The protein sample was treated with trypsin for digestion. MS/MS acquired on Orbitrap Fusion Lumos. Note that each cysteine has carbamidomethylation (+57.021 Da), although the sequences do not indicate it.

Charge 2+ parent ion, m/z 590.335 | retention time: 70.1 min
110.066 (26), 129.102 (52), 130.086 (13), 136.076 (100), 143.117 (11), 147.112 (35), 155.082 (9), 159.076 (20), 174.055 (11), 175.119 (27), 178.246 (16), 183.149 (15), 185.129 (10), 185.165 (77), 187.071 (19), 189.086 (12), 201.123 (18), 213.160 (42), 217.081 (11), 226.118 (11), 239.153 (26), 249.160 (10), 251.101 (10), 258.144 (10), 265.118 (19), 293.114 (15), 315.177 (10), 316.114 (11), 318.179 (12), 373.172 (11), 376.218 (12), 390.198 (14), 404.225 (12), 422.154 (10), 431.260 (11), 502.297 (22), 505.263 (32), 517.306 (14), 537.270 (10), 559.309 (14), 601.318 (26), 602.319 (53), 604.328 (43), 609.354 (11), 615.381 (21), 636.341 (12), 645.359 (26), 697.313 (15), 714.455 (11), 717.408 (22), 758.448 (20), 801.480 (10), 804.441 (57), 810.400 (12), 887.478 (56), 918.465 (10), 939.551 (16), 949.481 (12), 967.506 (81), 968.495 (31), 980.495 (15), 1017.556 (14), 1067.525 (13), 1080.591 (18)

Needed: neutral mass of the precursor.
Mass (neutral) 1178.655 Da, computed as (m/z − 1.00728) × 2.

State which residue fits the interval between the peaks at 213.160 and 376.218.
Observed difference: 163.058. Matching residue: tyrosine (Y). Residue mass: 163.063.

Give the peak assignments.
y1-H2O at 129.102; y1-NH3 at 130.086; Imm-Y at 136.076; y1 at 147.112; a2 at 185.165; y2-NH3 at 201.123; b2 at 213.160; b3 at 376.218; y5 at 505.263; y6 at 604.328; y7 at 717.408; b7 at 804.441; y9 at 967.506; y10 at 1080.591

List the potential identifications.
VLYSLVEASAK
Confidence: 99%
Other contenders: -

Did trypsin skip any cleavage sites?
Count: 0.